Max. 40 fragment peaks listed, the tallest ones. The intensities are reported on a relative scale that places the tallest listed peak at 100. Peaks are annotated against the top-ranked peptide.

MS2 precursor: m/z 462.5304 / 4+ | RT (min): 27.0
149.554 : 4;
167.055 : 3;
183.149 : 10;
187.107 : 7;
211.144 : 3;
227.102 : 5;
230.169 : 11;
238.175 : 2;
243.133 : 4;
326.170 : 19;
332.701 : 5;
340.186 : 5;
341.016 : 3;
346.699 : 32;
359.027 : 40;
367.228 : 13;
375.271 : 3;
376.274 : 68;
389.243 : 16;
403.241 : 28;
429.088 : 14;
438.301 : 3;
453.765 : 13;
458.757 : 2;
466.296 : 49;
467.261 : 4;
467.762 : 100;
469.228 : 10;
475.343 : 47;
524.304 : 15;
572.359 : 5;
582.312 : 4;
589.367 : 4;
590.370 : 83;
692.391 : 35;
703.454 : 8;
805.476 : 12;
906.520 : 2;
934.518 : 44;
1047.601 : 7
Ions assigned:
183.149	int(LP-CO)
211.144	int(LP)
227.102	int(PE)
230.169	whole tag
238.175	y2²⁺
243.133	int(EI)
326.170	int(VPE)
340.186	int(PEI)
346.699	b4²⁺
367.228	b1
376.274	y1
403.241	b5²⁺
438.301	a2
458.757	b6-H2O²⁺
466.296	b2
467.762	b6²⁺
469.228	int(PEIE)
475.343	y2
524.304	b7²⁺
572.359	y3-H2O
582.312	int(PEIEL)
590.370	y3
692.391	b4
703.454	y4
805.476	b5
906.520	a6
934.518	b6
1047.601	b7
Assignment: [+229.1629]-HVPEIELPIDVK[+229.1629] [99%]
Formula: C80[13C]8H145N17[15N]2O23 | Matched intensity: 84% | Bonds covered: 10 of 11 | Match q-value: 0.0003 | From protein: Aminoglycoside phosphotransferase domain-containing protein (CTHT_0003060, G0RZI3) | Organism: Chaetomium thermophilum | Observed mass: 1846.092 Da | Residues whose order the peaks leave open: P3-E4

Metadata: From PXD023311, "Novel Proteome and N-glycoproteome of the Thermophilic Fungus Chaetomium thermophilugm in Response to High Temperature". The sample was obtained from Thermochaetoides thermophila. Conditions of this sample: strain: CGMCC 3.17990; material: mycelium; medium: CCM medium; time: 3 days growth; temperature: 30, 50 and 55 °C mixed in one TMT set; fraction: 18. Digestion of the proteins employed trypsin. Instrument: Q Exactive Plus; fragmentation: HCD.